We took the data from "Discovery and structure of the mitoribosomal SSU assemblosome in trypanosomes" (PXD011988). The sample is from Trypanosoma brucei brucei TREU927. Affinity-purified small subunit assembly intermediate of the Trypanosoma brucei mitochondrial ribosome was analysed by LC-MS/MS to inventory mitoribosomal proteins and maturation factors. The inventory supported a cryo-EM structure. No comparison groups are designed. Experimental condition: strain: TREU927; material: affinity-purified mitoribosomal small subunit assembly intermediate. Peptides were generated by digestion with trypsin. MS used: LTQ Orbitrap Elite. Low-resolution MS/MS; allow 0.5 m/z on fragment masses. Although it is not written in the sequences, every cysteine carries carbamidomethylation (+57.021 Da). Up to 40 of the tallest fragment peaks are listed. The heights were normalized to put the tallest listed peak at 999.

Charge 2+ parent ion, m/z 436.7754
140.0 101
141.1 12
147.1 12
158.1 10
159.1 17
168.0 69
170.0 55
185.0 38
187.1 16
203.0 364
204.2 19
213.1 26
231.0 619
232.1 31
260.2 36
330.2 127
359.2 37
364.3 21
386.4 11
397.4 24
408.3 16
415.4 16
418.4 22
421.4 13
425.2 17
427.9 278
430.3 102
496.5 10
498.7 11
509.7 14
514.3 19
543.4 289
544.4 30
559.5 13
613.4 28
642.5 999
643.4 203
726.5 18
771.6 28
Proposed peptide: TEVLAVLK - secure
Formula: C40H73N9O12
Calculated monoisotopic mass: 871.5379 Da
Intensity explained: 85%
Cleavages seen: 7 of 7
Source protein: Uncharacterized protein (Tb10.6k15.1200, Q38A53)
Position in protein: 153-160
Annotation: y(2) (260.2), y(3) (359.2), y(4) (430.3), y(5) (543.4), y(6) (642.5), y(7) (771.6), b(2) (231.0), b(3) (330.2), b(5) (514.3), b(6) (613.4), b(7) (726.5), b(2)-H2O (213.1), a(2) (203.0), precursor-H2O²⁺ (427.9), y(5) M+1 (544.4), y(6) M+1 (643.4)